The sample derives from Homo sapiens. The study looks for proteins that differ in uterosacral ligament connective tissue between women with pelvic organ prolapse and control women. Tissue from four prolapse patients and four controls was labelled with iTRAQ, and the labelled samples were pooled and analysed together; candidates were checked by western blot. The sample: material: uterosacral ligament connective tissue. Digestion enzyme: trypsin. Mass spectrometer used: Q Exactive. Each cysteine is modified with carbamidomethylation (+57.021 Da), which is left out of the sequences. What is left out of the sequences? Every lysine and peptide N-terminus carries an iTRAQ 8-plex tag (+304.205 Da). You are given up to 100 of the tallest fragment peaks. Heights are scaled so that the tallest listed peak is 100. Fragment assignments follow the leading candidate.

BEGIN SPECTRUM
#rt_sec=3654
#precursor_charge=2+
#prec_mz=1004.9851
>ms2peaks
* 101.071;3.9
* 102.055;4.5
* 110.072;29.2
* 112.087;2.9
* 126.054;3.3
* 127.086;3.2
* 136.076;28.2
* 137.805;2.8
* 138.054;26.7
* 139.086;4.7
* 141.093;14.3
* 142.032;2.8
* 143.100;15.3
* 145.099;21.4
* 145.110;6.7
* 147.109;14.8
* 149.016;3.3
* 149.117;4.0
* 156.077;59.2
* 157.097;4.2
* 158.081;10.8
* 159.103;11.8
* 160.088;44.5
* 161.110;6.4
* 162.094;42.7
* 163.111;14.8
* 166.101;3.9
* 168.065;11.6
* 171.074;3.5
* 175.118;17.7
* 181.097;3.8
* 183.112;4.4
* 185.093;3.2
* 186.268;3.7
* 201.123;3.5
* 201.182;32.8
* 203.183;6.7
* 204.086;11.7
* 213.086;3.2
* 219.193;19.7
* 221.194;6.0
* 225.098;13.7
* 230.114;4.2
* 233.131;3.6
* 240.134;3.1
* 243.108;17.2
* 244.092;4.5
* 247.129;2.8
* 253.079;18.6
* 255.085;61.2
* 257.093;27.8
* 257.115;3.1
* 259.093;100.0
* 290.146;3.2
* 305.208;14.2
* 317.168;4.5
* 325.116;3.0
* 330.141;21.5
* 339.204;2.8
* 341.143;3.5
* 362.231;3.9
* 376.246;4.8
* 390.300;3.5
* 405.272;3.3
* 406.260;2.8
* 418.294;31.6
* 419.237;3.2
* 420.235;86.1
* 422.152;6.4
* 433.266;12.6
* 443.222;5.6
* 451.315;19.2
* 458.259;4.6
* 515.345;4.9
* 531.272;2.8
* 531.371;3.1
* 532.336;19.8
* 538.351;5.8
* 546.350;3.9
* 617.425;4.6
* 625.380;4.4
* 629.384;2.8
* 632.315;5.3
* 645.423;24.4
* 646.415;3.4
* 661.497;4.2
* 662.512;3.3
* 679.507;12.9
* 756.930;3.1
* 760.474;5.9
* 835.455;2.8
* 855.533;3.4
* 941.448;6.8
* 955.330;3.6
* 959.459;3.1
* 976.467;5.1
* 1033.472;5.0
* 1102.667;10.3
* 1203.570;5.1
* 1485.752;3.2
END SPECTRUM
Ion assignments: y_1 +H at 156.077, y_2 +S at 243.108, y_3 +S at 330.141, y_4 +L at 443.222, b_1 +D at 420.235, b_3 +PD at 632.315, b_6 +QTD at 976.467, b_7 +G at 1033.472, b_9 +LG at 1203.570, y_2-H2O at 225.098, internal PDQ at 341.143, imm(Q) at 101.071, imm(H) at 110.072, imm(Y) at 136.076
Leading candidate: DPDQTDGLGLSYLSSH, almost certain, 99%
Theoretical neutral mass: 2007.9692 Da
Explained intensity: 24%
Bonds covered: 9 of 15
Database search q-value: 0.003
From protein: Gelsolin (GSN, P06396)
Location: 398-413
Specificity: one end was not made by the enzyme
Order not fixed by the main ion series: P2-D3, Q4-D6, L8-G9, L10-Y12